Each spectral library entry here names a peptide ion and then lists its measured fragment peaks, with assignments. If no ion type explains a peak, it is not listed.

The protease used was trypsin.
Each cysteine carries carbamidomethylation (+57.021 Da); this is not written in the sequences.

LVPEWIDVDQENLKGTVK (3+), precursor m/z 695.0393
(147.113, 31) "y1"
(159.091, 27) "imm(W)"
(185.165, 100) "a2"
(213.159, 33) "b2"
(246.181, 15) "y2"
(404.250, 32) "y4"
(413.181, 64) "internal PEW"
(415.196, 14) "internal WID"
(532.344, 14) "y5"
(615.839, 19) "y11 2+"
(624.323, 73) "y16 3+"
(641.290, 30) "internal PEWID"
(673.351, 47) "y12 2+"
(729.893, 45) "y13 2+"
(740.358, 17) "internal PEWIDV"
(759.473, 20) "y7"
(822.934, 80) "y14 2+"
(878.452, 14) "y15-H2O 2+"
(887.454, 28) "y15 2+"
(935.983, 56) "y16 2+"
(1016.576, 18) "y9"
(1131.600, 45) "y10"
(1345.694, 46) "y12"
(1458.771, 15) "y13"
Est. probability: 0.99